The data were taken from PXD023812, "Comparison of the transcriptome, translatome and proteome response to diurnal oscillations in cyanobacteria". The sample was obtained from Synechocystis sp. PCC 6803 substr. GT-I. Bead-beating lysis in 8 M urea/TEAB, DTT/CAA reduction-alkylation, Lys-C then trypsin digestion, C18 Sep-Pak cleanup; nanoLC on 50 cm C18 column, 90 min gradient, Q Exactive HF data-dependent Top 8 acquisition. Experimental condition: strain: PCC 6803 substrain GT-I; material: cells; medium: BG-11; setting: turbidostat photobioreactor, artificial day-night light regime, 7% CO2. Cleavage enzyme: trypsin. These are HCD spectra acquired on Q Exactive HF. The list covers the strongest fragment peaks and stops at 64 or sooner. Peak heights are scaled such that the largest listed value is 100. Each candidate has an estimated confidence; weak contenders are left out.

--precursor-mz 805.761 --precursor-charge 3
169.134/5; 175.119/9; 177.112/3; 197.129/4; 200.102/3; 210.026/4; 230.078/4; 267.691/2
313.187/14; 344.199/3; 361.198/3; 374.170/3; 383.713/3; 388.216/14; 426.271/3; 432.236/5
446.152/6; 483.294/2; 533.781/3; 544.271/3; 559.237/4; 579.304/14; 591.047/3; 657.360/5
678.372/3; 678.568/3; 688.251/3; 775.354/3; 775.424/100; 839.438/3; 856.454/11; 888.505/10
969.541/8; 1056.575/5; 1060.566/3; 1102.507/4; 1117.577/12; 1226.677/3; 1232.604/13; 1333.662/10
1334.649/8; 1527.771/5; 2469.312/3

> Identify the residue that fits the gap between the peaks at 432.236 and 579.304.
The gap comes to 147.068. The residue that fits is phenylalanine (F), residue mass 147.068.

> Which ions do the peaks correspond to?
175.119 is y1 +R | 361.198 is y2 +W | 432.236 is y3 +A | 579.304 is y4 +F | 678.372 is y5 +V | 775.424 is y6 +P | 388.216 is y6 2+ | 888.505 is y7 +I | 1060.566 is y9 +GD | 1117.577 is y10 +G | 1232.604 is y11 +D | 1333.662 is y12 +T | 313.187 is b3 +IAQ | 426.271 is b4 +L | 483.294 is b5 +G | 856.454 is b8 +PFE | 969.541 is b9 +L | 1527.771 is b15 | 169.134 is int PV-CO | 197.129 is int PV | 200.102 is int AQ | 230.078 is int DGG | 344.199 is int PVF | 374.170 is int PFE

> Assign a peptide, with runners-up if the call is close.
#1 IAQLGPFELLTDGGDIPVFAWR (firm)

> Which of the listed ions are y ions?
y1, y2, y3, y4, y5, y6, y7, y9, y10, y11 and y12.

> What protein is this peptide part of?
Glutamate decarboxylase (gad, P73043), residues 360 to 381.

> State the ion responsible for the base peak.
Assignment for m/z 775.424: y6, i.e. the last 6 residues (PVFAWR), charge 1+.